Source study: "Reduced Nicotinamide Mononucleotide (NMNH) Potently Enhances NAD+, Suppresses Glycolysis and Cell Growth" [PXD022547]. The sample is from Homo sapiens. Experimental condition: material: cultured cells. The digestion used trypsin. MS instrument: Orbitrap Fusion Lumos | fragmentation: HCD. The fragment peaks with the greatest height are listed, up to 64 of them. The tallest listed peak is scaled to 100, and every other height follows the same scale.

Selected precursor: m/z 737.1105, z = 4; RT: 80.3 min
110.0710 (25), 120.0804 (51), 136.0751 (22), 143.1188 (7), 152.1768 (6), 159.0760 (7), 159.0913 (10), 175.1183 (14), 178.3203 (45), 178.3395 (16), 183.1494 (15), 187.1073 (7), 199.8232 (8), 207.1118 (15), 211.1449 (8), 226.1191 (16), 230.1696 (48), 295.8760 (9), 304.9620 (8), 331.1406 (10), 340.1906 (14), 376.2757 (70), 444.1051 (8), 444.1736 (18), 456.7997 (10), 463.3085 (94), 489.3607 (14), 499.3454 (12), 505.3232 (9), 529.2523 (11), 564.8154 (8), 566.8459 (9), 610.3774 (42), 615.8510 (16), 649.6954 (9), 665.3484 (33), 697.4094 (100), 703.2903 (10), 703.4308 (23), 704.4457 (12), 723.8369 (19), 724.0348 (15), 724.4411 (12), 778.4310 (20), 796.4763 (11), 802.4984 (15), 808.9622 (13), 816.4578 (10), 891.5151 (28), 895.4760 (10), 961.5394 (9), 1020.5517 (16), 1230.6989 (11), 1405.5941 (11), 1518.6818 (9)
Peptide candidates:
  ADQELMTYSHDNIIC[Carbamidomethyl]GITSVSFSK[TMT6plex] - 0.90
Elemental formula: C124[13C]4H202N31[15N]O43S2
Calculated monoisotopic mass: 2944.4149 Da
Precursor mass error: -0.7 ppm
Bond coverage: 8 of 23
Species: Homo sapiens
Observed mass: 2944.413 Da
Peak annotations:
  110.0710 imm. H
  120.0804 imm. F
  136.0751 imm. Y
  159.0760 a2
  187.1073 int(SV)
  230.1696 whole tag
  376.2757 y1
  444.1736 b4
  463.3085 y2
  610.3774 y3
  665.3484 y16+++
  697.4094 y4
  703.2903 b12++
  796.4763 y5